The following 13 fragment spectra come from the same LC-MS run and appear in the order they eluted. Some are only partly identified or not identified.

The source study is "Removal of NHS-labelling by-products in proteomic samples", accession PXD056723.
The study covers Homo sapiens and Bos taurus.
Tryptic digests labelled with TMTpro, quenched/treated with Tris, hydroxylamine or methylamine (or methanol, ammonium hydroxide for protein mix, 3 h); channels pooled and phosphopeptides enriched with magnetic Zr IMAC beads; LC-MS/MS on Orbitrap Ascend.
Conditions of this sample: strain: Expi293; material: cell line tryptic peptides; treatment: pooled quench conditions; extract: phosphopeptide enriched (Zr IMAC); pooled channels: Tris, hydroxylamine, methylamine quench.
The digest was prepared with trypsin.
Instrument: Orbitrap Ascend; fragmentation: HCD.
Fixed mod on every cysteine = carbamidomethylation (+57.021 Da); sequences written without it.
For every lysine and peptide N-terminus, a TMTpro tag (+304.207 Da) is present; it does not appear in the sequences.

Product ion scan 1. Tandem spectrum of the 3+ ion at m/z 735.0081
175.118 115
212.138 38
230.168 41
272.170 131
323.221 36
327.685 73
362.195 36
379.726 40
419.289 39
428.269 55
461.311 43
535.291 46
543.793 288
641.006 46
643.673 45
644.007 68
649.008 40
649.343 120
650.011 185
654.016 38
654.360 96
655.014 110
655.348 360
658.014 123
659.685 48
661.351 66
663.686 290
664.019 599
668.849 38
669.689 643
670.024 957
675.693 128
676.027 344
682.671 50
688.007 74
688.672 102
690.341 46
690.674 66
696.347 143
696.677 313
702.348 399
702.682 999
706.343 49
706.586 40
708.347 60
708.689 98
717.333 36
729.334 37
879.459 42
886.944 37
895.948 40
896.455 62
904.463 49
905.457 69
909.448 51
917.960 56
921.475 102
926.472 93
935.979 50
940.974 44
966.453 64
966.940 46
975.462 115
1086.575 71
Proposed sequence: RPAEATSS[+79.9663]PTS[+79.9663]PERPR (favoured, 80%); or RPAEATS[+79.9663]SPTS[+79.9663]PERPR (outside chance, 10%); or RPAEAT[+79.9663]SSPTS[+79.9663]PERPR (outside chance, 5%)
Source protein: Multiple myeloma tumor-associated protein 2 (MMTAG2, Q9BU76)
Peak identities, taking the likeliest candidate: y1 175.118, y2 272.170, y5^2 327.685, y6-98^2 362.195, b4^2 379.726, y3 428.269, b1 461.311, b8-98^2 543.793, y5 654.360, precursor-98^3 702.348, precursor-17^3 729.334, y8-98 921.475, b8-98 1086.575

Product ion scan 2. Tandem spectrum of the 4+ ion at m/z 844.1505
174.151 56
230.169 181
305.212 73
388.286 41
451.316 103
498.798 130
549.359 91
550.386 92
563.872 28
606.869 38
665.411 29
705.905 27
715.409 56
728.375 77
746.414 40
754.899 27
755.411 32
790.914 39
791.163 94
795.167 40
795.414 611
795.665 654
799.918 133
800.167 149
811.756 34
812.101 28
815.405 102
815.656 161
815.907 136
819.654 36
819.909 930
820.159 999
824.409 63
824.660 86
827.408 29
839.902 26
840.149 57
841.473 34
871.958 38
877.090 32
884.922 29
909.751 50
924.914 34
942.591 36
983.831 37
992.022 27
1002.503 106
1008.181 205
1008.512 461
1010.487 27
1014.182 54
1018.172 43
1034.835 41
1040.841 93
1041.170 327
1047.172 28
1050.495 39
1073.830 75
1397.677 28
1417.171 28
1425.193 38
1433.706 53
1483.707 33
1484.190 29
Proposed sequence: SGKNSQEDS[+79.9663]EDS[+79.9663]EDKDVK (uncertain, 45%); or SGKNS[+79.9663]QEDSEDS[+79.9663]EDKDVK (outside chance, 30%); or S[+79.9663]GKNSQEDSEDS[+79.9663]EDKDVK (outside chance, 10%); or other (outside chance, 15%)
Source protein: Nuclear ubiquitous casein and cyclin-dependent kinase substrate 1 (NUCKS1, Q9H1E3)
Peak identities, taking the likeliest candidate: tag ion 305.212, y1 451.316, y4^2 549.359, y2 550.386, y5^2 606.869, y3 665.411, y7-98^2 705.905, y7^2 754.899, precursor-98^4 819.654, precursor-17^4 839.902, precursor-17^4 iso1 840.149, b11-17^2 924.914

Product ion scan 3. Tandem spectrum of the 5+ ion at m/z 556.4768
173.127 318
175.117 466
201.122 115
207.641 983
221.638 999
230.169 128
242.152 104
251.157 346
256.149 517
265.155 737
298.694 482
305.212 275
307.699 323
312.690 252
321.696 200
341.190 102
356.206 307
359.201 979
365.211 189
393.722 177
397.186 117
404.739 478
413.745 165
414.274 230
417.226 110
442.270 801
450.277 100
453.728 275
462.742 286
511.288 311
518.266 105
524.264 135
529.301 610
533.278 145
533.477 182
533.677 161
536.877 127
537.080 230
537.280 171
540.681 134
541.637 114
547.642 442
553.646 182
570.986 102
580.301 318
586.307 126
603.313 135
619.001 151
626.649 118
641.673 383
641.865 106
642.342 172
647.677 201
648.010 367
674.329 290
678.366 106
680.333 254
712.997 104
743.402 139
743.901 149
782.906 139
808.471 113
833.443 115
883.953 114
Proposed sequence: HSLSGSS[+79.9663]PGMKDIPRT[+79.9663]PSR (uncertain, 55%); or HSLSGS[+79.9663]SPGMKDIPRT[+79.9663]PSR (outside chance, 25%); or HSLS[+79.9663]GSSPGMKDIPRT[+79.9663]PSR (outside chance, 15%)
Peak identities, taking the likeliest candidate: int SL-28 173.127, y1 175.117, int SL 201.122, b1^2 221.638, b2-18^2 256.149, b2^2 265.155, tag ion 305.212, b3-18^2 312.690, b3^2 321.696, y3-18 341.190, b4-18^2 356.206, y3 359.201, b4^2 365.211, b5^2 393.722, y6^2 397.186, y7-98^2 404.739, a1 414.274, b1 442.270, y7^2 453.728, b2-18 511.288, b2 529.301, precursor-98^5 536.877, precursor-98^5 iso1 537.080, precursor-98^5 iso2 537.280, y12^3 580.301, y16^3 712.997, y7-98 808.471, int PGMKD 833.443

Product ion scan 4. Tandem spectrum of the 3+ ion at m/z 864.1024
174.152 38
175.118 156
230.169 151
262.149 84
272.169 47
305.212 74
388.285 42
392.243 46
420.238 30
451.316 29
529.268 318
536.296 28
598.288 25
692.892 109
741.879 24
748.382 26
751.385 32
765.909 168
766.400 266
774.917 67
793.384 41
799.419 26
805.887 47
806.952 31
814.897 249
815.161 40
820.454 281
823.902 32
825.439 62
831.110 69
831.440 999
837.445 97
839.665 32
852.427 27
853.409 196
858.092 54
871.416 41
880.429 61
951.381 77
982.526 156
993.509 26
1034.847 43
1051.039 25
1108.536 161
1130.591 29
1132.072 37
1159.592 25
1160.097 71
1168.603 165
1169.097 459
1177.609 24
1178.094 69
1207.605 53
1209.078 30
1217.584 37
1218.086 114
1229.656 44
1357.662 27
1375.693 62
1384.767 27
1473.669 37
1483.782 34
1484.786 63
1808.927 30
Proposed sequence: SGSSQELDVKPSAS[+79.9663]PQER (secure, 98%)
Calculated mass: 2589.2933 Da
Bonds covered: 10 of 17
Source protein: Serine/arginine repetitive matrix protein 2 (SRRM2, Q9UQ35)
Order not shown by the fragments: G2-S3, S4-Q5, P11-S14, P15-E17
Peak identities: y1 175.118, tag ion 305.212, b1 392.243, y4 529.268, b3 536.296, y5-98 598.288, y10-98^2 692.892, y10^2 741.879, b5 751.385, y12-98^2 806.952, b10^2 820.454, precursor-98^3 831.440, a6 852.427, y8-98 853.409, precursor-18^3 858.092, b6 880.429, y8 951.381, b14-98^2 982.526, b7 993.509, y17-98^2 1051.039, b8 1108.536, b17-98^2 1159.592, b9 1207.605, y10-98 1384.767

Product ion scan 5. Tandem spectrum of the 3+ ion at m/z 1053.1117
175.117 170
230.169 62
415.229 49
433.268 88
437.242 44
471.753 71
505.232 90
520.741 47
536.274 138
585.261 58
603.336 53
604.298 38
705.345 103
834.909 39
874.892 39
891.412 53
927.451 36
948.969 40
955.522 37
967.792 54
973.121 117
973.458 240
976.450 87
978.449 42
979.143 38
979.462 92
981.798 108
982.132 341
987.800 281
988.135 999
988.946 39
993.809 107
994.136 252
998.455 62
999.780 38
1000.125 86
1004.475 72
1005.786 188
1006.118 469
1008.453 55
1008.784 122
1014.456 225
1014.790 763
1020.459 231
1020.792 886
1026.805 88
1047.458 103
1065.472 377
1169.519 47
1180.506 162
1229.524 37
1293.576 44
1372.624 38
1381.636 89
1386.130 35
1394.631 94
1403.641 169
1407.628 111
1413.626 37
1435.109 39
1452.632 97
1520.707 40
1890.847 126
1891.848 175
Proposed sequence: QTS[+79.9663]NRS[+79.9663]EPSGEINIDSSGETVGSGER (favoured, 75%); or QT[+79.9663]SNRS[+79.9663]EPSGEINIDSSGETVGSGER (outside chance, 25%)
Source protein: Condensin-2 complex subunit D3 (NCAPD3, P42695)
Peak identities, taking the likeliest candidate: y1 175.117, b1 433.268, b5-98^2 437.242, y5 505.232, b6-98^2 520.741, b7-98^2 585.261, b3-98 603.336, y6 604.298, y7 705.345, y9 891.412, y10 978.449, precursor-98^3 1020.459, precursor-17^3 1047.458, y11 1065.472, b7-98 1169.519, y12 1180.506, y13 1293.576, y14 1407.628, y15 1520.707, y19 1890.847, y19 iso1 1891.848

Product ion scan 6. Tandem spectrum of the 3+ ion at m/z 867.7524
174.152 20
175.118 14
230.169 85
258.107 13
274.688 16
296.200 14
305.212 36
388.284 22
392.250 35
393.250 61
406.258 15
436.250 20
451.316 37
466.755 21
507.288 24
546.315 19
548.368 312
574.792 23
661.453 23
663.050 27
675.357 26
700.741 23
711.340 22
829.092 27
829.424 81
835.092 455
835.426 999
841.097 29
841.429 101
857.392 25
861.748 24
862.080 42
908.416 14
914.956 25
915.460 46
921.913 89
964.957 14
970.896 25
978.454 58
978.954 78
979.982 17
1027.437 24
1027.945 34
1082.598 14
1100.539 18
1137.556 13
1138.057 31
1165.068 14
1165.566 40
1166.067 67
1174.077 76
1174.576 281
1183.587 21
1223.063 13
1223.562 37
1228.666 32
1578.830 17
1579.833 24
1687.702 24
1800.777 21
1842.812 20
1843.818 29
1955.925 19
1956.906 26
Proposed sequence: TAS[+79.9663]ETRSEGSEYEEIPK (probable, 95%)
Calculated mass: 2600.2504 Da
Bonds covered: 6 of 16
Order not shown by the fragments: A2-E4, T5-E11, Y12-E14
Peak identities: y2^2 274.688, tag ion 305.212, b1 406.258, y1 451.316, b6-98^2 466.755, b3-98 546.315, y2 548.368, b8-98^2 574.792, y3 661.453, b4-98 675.357, b11-98^2 711.340, precursor-98^3 835.092, precursor-98^3 iso1 835.426, b13-98^2 857.392, precursor-18^3 861.748, precursor-17^3 862.080, y13^2 914.956, y13^2 iso1 915.460, b14-98^2 921.913, b14^2 970.896, b15-98^2 978.454, b15-98^2 iso1 978.954, b15^2 1027.437, b15^2 iso1 1027.945, y6 1082.598, b14-98 1842.812, b14-98 iso1 1843.818, b15-98 1955.925

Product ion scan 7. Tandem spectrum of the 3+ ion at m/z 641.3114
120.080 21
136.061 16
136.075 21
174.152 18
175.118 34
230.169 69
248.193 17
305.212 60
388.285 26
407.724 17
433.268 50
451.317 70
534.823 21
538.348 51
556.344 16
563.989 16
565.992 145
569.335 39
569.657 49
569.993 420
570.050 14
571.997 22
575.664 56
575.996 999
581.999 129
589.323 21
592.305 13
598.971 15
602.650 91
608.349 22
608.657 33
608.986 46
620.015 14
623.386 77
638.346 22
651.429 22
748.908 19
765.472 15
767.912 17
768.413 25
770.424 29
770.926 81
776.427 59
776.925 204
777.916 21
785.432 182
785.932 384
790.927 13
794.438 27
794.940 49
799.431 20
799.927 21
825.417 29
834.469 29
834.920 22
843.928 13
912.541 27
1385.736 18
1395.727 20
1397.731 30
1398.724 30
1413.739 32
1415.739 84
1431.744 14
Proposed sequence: QS[+79.9663]SS[+79.9663]RFNLSK (uncertain, 50%); or QSS[+79.9663]S[+79.9663]RFNLSK (uncertain, 40%)
Peak identities, taking the likeliest candidate: imm(F) 120.080, tag ion 305.212, b1 433.268, y1 451.317, y6^2 534.823, y2 538.348, y7-98^2 569.335, b3-98 589.323, precursor-98^3 608.657, precursor-98^3 iso1 608.986, y3 651.429, y4 765.472, y5 912.541

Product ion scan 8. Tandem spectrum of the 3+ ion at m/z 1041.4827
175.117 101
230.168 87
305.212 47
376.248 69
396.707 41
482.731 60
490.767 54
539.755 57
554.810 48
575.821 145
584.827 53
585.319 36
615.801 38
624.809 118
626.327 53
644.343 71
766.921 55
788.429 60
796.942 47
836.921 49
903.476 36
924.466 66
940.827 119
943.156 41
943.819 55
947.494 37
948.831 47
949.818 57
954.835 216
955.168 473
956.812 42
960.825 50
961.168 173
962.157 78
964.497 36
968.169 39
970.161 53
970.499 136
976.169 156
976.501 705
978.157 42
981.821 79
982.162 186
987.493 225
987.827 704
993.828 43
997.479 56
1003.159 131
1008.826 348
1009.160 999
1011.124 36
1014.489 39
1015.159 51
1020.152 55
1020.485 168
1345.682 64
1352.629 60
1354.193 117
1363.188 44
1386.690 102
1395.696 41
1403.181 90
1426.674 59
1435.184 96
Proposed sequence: AGM[+15.9949]S[+79.9663]SNQSISSPVLDAVPRT[+79.9663]PSRER (outside chance, 20%); or AGM[+15.9949]SSNQSISS[+79.9663]PVLDAVPRT[+79.9663]PSRER (outside chance, 20%); or AGM[+15.9949]SS[+79.9663]NQSISSPVLDAVPRT[+79.9663]PSRER (outside chance, 20%); or AGM[+15.9949]SSNQS[+79.9663]ISSPVLDAVPRT[+79.9663]PSRER (outside chance, 5%); or other (outside chance, 35%)
Peak identities, taking the likeliest candidate: y1 175.117, tag ion 305.212, b1 376.248, y8-98^2 490.767, y8^2 539.755, y10-98^2 575.821, y10-18^2 615.801, y10^2 624.809, y5-18 626.327, y5 644.343, y14^2 836.921, precursor-98^3 1008.826, precursor-98^3 iso1 1009.160, precursor-64^3 1020.152, precursor-64^3 iso1 1020.485, b11-98 1352.629

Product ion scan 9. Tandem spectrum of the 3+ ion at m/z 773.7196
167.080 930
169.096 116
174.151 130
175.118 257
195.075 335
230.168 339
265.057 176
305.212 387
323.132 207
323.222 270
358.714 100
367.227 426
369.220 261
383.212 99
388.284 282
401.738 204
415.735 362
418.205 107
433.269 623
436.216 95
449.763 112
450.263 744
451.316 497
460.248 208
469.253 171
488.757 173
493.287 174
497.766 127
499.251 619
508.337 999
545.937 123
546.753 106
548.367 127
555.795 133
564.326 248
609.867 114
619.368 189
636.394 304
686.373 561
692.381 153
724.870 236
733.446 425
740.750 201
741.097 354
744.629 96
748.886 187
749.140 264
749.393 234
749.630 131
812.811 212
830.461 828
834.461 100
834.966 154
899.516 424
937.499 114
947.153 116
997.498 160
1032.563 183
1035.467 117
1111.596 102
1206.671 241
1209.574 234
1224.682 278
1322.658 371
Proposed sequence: GAPSS[+79.9663]PATGVLPS[+79.9663]PQGK (favoured, 75%); or GAPS[+79.9663]SPATGVLPS[+79.9663]PQGK (outside chance, 20%)
Source protein: Nucleoporin NUP188 (NUP188, Q5SRE5)
Peak identities, taking the likeliest candidate: int AP 169.096, int S[+79.9663]P 265.057, tag ion 305.212, y4-17^2 358.714, y4^2 367.227, y5-98^2 401.738, b2 433.269, y6-98^2 450.263, y1 451.316, y6^2 499.251, y2 508.337, y7^2 555.795, y3-17 619.368, y3 636.394, b5-98 686.373, y4 733.446, y6-98 899.516, y6 997.498, b8-18 1035.467, b10-98 1111.596, b10 1209.574, b11-98 1224.682, b11 1322.658

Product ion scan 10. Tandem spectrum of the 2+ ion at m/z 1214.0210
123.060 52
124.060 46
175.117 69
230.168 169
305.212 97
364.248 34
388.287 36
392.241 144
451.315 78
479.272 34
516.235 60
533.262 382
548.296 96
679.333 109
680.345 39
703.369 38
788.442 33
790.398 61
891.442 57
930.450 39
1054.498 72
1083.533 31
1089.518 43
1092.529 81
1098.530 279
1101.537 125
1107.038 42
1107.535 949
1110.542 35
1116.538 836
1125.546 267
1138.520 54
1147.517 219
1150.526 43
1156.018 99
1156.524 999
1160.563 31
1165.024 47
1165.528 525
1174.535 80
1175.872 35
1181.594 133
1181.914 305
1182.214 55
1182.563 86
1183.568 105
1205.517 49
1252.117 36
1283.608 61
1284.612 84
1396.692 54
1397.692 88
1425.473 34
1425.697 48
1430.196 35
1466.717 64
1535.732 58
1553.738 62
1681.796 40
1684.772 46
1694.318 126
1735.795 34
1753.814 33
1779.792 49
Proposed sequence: SSS[+79.9663]MSS[+79.9663]LTGAYTSGIPSSSR (uncertain, 45%); or SSS[+79.9663]MS[+79.9663]SLTGAYTSGIPSSSR (uncertain, 40%); or SSSMS[+79.9663]S[+79.9663]LTGAYTSGIPSSSR (outside chance, 10%)
Source protein: Nuclear envelope pore membrane protein POM 121C (POM121C, A8CG34)
Peak identities, taking the likeliest candidate: y1 175.117, tag ion 305.212, a1 364.248, b1 392.241, b2 479.272, y5-17 516.235, y5 533.262, b3-98 548.296, b4-98 679.333, y7 703.369, y8 790.398, y9 891.442, y10 1054.498, y11-18 1107.535, y11 1125.546, precursor-98^2 1165.024, y12-17 1165.528, y12 1182.563, y12 iso1 1183.568, y13 1283.608, y13 iso1 1284.612, y14 1396.692, y14 iso1 1397.692

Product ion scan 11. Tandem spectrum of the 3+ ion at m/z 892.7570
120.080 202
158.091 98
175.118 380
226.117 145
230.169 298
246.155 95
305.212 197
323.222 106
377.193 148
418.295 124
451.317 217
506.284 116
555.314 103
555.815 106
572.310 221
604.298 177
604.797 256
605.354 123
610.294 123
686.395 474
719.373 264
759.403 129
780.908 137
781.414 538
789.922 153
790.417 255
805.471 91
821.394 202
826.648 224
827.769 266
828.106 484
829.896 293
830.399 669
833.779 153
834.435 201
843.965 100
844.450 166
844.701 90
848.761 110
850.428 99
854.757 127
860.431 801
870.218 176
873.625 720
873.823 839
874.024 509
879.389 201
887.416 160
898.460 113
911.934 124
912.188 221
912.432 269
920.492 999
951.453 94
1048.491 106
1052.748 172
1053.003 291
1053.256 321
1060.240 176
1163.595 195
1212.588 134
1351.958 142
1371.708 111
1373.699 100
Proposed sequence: NSVLSDPGLDS[+79.9663]PRTS[+79.9663]PVIMAR (probable, 90%); or NSVLSDPGLDS[+79.9663]PRT[+79.9663]SPVIMAR (outside chance, 5%)
Calculated mass: 2675.2716 Da
Bonds covered: 10 of 20
Source protein: Rho guanine nucleotide exchange factor 11 (ARHGEF11, O15085)
Order not shown by the fragments: N1-S2, L4-S5, P7-S11, P12-T14, P16-I18
Peak identities, taking the likeliest candidate: y1-17 158.091, y1 175.118, y2 246.155, tag ion 305.212, y3 377.193, b2 506.284, y10-98^2 555.314, y10-98^2 iso1 555.815, y5-17 572.310, y10^2 604.298, y10^2 iso1 604.797, b3 605.354, y6 686.395, b5 805.471, y15-98^2 829.896, y16-98^2 887.416, b14^2 912.432, b6 920.492, b11-98 1371.708

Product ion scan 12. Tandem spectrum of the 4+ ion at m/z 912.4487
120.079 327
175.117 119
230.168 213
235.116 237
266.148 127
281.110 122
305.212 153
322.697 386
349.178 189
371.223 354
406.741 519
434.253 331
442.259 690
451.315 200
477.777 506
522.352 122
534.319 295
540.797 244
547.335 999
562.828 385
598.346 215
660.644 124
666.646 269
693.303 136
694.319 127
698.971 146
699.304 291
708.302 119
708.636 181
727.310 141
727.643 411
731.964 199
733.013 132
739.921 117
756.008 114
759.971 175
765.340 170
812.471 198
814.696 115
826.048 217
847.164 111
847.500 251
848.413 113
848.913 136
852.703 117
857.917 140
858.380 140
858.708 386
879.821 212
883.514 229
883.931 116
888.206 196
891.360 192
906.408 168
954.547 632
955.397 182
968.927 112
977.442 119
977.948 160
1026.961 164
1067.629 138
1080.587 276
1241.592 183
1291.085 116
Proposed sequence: ELPPAAAIGATSLVAAPHS[+79.9663]SSSS[+79.9663]PSKDSSR (outside chance, 20%); or ELPPAAAIGATSLVAAPHSS[+79.9663]SSS[+79.9663]PSKDSSR (outside chance, 15%); or ELPPAAAIGATSLVAAPHSSS[+79.9663]SS[+79.9663]PSKDSSR (outside chance, 10%); or ELPPAAAIGATSLVAAPHSSSS[+79.9663]S[+79.9663]PSKDSSR (outside chance, 10%); or other (uncertain, 45%)
Peak identities, taking the likeliest candidate: y1 175.117, int PPA 266.148, tag ion 305.212, y3 349.178, int SLVA 371.223, b1 434.253, y7^2 540.797, b2 547.335, b5 812.471, b6 883.514, y14-98^2 906.408, b7 954.547, y14^2 955.397, y16-98^2 977.442, y16-98^2 iso1 977.948, b8 1067.629, y7 1080.587, y22-98^2 1241.592

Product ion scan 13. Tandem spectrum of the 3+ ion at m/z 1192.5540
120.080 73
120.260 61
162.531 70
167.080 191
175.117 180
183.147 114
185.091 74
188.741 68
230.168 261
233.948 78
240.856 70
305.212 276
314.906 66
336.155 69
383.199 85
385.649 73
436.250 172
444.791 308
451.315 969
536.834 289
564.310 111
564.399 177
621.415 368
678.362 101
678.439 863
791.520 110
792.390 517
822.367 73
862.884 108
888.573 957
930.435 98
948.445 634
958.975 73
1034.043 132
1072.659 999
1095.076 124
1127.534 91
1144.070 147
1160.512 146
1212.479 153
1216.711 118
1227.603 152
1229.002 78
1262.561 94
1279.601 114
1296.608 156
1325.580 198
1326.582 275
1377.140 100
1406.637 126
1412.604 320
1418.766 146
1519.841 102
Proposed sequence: MQNNSS[+79.9663]PS[+79.9663]ISPNTSFTSDGSPSPLGGIK (uncertain, 50%); or MQNNSS[+79.9663]PSIS[+79.9663]PNTSFTSDGSPSPLGGIK (outside chance, 25%); or MQNNS[+79.9663]SPS[+79.9663]ISPNTSFTSDGSPSPLGGIK (outside chance, 10%); or MQNNS[+79.9663]SPSIS[+79.9663]PNTSFTSDGSPSPLGGIK (outside chance, 5%)
Source protein: 5'-3' exoribonuclease 2 (XRN2, Q9H0D6)
Peak identities, taking the likeliest candidate: imm(F) 120.080, int SP-18 167.080, int SP 185.091, tag ion 305.212, b1 436.250, y6^2 444.791, y1 451.315, y8^2 536.834, b2 564.310, y2 564.399, y3 621.415, y4 678.439, y5 791.520, b4 792.390, y6 888.573, b6-98 948.445, y8 1072.659, b8-98 1212.479, y10 1216.711, b9-98 1325.580, b9-98 iso1 1326.582, b10-98 1412.604, y12 1418.766